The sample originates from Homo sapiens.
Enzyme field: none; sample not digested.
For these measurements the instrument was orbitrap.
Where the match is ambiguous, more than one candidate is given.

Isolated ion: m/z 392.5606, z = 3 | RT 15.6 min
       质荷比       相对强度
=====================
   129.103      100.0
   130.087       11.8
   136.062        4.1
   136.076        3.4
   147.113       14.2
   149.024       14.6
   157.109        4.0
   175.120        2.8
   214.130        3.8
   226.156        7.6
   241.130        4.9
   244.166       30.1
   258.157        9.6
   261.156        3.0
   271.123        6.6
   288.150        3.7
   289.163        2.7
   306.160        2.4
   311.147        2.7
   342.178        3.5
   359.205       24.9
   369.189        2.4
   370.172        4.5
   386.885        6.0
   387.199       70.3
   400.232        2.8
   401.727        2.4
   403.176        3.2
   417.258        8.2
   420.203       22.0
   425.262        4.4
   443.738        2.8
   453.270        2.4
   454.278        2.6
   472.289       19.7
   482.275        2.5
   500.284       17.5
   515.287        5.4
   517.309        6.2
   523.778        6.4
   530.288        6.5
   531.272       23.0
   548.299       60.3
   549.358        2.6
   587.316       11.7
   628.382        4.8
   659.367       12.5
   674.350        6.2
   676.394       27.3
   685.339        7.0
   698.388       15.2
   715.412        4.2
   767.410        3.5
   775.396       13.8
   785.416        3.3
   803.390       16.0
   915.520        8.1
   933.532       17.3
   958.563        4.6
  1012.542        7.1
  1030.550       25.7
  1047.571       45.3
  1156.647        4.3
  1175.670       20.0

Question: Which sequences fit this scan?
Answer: RTELKMRNK, probability 99%

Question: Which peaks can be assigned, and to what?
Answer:
y1-18	129.10
y1-17	130.09
y1	147.11
b2-17	241.13
b2	258.16
y2	261.16
int MR	288.15
a3	359.21
b3-18	369.19
b3-17	370.17
prec-17^3	386.89
b3	387.20
y3-17	400.23
y3	417.26
a4	472.29
b4-18	482.28
b4	500.28
b8^2	515.29
y4-18	530.29
y4-17	531.27
y4	548.30
b5	628.38
y5-17	659.37
y5	676.39
b7	915.52
b8-17	1012.54
prec	1175.67

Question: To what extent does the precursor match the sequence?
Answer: The mass error is -0.4 ppm, as the calculated m/z is 392.5608.